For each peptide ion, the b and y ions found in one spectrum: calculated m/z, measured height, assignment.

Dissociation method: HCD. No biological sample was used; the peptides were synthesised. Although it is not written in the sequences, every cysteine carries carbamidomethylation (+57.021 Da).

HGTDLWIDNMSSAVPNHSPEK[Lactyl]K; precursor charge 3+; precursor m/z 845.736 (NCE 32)
(147.113 554) <y1>
(195.088 366) <b2>
(287.166 21) <y4^2>
(347.229 397) <y2>
(355.666 69) <b6^2>
(399.211 185) <y6^2>
(504.759 939) <y8^2>
(524.246 646) <b5>
(526.743 118) <b9^2>
(554.293 126) <y9^2>
(573.324 800) <y4>
(592.264 390) <b10^2>
(635.780 20) <b11^2>
(660.356 238) <y5>
(679.296 23) <b12^2>
(710.326 470) <b6>
(742.364 86) <y13^2>
(764.348 65) <b14^2>
(797.415 580) <y6>
(823.410 398) <b7>
(869.896 125) <b16^2>
(913.441 47) <y16^2>
(938.426 296) <b17^2>
(938.437 296) <b8>
(981.942 150) <b18^2>
(1008.511 1000) <y8>
(1052.480 470) <b9>
(1107.579 811) <y9>
(1178.616 20) <y10>
(1183.520 25) <b10>
(1195.047 34) <b21^2>
(1199.571 10) <y21^2>
(1265.648 167) <y11>
(1270.552 78) <b11>
(1352.680 106) <y12>
(1428.621 65) <b13>
(1527.690 33) <b14>

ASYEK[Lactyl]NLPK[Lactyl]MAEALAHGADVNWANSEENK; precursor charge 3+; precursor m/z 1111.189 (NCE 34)
(147.113 442) <y1>
(261.156 935) <y2>
(451.182 453) <b4>
(606.273 507) <y5>
(791.353 591) <y7>
(1433.629 1000) <y13>

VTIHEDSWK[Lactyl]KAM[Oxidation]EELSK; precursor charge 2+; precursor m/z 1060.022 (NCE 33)
(147.113 547) <y1>
(234.145 781) <y2>
(314.207 773) <b3>
(347.229 722) <y3>
(476.271 470) <y4>
(752.349 1000) <y6>

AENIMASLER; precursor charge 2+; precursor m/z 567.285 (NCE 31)
(175.119 913) <y1>
(201.087 489) <b2>
(304.162 213) <y2>
(315.130 582) <b3>
(353.681 35) <y6^2>
(417.246 444) <y3>
(428.214 115) <b4>
(504.278 237) <y4>
(559.254 27) <b5>
(575.315 546) <y5>
(706.355 1000) <y6>
(819.439 570) <y7>
(933.482 403) <y8>
(1062.525 15) <y9>

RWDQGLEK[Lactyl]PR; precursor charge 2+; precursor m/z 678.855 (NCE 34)
(175.119 651) <y1>
(272.172 167) <y2>
(343.188 109) <b2>
(458.215 1000) <b3>
(472.288 440) <y3>
(643.295 64) <b5>
(756.379 207) <b6>
(771.436 170) <y6>
(885.421 746) <b7>
(899.495 980) <y7>
(1014.521 305) <y8>
(1085.537 485) <b8>
(1182.590 93) <b9>
(1200.601 543) <y9>

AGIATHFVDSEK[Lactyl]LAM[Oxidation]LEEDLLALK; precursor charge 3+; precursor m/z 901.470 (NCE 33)
(129.066 255) <b2>
(147.113 470) <y1>
(242.150 451) <b3>
(260.197 203) <y2>
(313.187 289) <b4>
(414.235 340) <b5>
(912.457 245) <b9>
(1128.532 260) <b11>
(1328.648 1000) <b12>

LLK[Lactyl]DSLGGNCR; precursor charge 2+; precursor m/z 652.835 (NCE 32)
(175.119 979) <y1>
(227.175 832) <b2>
(371.721 178) <b6^2>
(382.179 45) <y7^2>
(400.232 144) <b7^2>
(427.292 1000) <b3>
(449.193 145) <y3>
(506.214 219) <y4>
(539.751 15) <y9^2>
(542.318 176) <b4>
(563.235 848) <y5>
(629.350 449) <b5>
(742.435 994) <b6>
(799.456 9) <b7>

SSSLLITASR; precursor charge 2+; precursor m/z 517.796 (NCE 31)
(175.071 167) <b2>
(175.119 1000) <y1>
(262.103 103) <b3>
(274.164 78) <y5^2>
(330.706 6) <y6^2>
(333.188 184) <y3>
(375.187 185) <b4>
(434.236 374) <y4>
(488.271 104) <b5>
(547.320 818) <y5>
(601.356 51) <b6>
(660.404 556) <y6>
(773.488 135) <y7>
(860.520 147) <y8>
(947.552 25) <y9>